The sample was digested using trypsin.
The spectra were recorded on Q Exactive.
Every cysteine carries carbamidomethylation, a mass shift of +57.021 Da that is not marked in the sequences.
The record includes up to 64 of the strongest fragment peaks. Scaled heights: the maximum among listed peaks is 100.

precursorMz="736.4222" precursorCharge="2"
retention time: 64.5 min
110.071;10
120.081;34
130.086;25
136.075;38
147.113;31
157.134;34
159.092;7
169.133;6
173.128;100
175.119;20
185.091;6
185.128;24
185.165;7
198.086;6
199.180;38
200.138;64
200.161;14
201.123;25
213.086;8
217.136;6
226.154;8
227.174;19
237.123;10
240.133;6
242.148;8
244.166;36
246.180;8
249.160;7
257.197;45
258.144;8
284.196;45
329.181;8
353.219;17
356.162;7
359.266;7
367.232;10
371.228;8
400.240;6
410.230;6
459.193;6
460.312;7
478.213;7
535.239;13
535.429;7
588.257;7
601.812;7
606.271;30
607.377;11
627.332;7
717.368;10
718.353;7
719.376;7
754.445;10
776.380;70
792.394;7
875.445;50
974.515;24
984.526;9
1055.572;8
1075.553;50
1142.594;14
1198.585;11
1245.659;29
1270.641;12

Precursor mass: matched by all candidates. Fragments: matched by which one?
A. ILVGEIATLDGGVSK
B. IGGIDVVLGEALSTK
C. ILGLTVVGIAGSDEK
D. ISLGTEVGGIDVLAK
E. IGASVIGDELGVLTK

Answer: C

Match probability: 0.99
Labelled peaks:
- y1-NH3, 130.086
- y1, 147.113
- a2, 199.180
- b2, 227.174
- internal-GIA, 242.148
- y2-H2O, 258.144
- b3, 284.196
- internal-GLTV, 371.228
- y4, 478.213
- y5, 535.239
- y6-H2O, 588.257
- y6, 606.271
- y8, 776.380
- y9, 875.445
- y10, 974.515
- y11, 1075.553
- y13, 1245.659
Probably co-isolated: TVQSAETFFTIVK (2+, m/z 735.90): b2 201.123, y2 246.180, b3 329.181, y3 359.266, y4 460.312, y5 607.377, y6 754.445, y9 1055.572